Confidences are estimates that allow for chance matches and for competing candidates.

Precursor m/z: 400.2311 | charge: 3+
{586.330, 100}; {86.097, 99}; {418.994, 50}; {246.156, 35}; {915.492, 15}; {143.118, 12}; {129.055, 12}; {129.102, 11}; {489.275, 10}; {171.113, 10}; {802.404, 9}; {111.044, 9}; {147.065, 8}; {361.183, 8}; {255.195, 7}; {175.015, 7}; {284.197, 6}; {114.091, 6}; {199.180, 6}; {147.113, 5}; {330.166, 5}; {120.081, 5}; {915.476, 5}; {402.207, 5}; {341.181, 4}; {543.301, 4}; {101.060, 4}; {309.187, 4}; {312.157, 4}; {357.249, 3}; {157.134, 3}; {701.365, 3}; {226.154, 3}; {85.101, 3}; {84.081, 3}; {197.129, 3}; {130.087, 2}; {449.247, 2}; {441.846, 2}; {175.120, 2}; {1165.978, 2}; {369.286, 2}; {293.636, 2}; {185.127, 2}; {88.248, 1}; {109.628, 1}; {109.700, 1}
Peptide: LGIITDPKDAR, probability 0.99
Calculated mass: 1197.6717 Da
Precursor mass error: -0.2 ppm
Explained intensity: 66%
Cleavages seen: 9 of 10
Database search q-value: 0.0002
Protein's organism: Flavobacterium johnsoniae
Order taken from the database: T5-D6
Matched peaks: 175.120 y1+; 246.156 y2+; 361.183 y3+; 489.275 y4+; 586.330 y5+; 802.404 y7+; 915.492 y8+; 543.301 y10++; 171.113 b2+; 284.197 b3+; 449.247 y8-H2O++; 143.118 a2+; 226.154 internal PK; 312.157 internal ITD-H2O; 330.166 internal ITD; 341.181 internal DPK; 84.081 Imm-K-NH3; 86.097 Imm-L/I

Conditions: Material from Flavobacterium johnsoniae was analysed. The study asks which PorP/SprF-like shuttle proteins recognize Type B C-terminal domains (CTDs) of type IX secretion substrates in Flavobacterium johnsoniae. Strains producing sfGFP fused to various CTDs, or periplasmic sfGFP as a control, were cross-linked and anti-GFP pull-downs were analysed by label-free quantitative proteomics, with three biological replicates each injected three times. Digestion was done with trypsin. Run on Q Exactive Plus. Charge deconvolution was applied to those fragments whose charge was readable.